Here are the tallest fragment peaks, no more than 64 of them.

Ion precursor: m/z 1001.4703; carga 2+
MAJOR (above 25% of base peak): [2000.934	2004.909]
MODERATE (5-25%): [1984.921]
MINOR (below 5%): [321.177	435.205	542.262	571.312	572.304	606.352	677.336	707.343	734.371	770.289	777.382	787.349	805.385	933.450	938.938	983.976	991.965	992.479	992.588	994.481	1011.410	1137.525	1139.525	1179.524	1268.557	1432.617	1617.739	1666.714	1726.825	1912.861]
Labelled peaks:
* 321.18 = y3
* 606.35 = y6
* 1137.53 = y10
* 1268.56 = y11
* 1617.74 = y13
* 571.31 = b5
* 734.37 = b6
* 1912.86 = y16-H2O
* 992.48 = precursor-H2O²⁺
Assignment: AELAK(+58.01)YMC(+57.02)ENQATISSK
Reliability: weak, 40%
Observed mass: 2000.926 Da

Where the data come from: This one is from Mus musculus. Conditions of this sample: material: kidney. Digest: trypsin. Instrument of acquisition: timsTOF Pro. Fragment m/z values are singly charged equivalents where a charge could be assigned, and as recorded otherwise.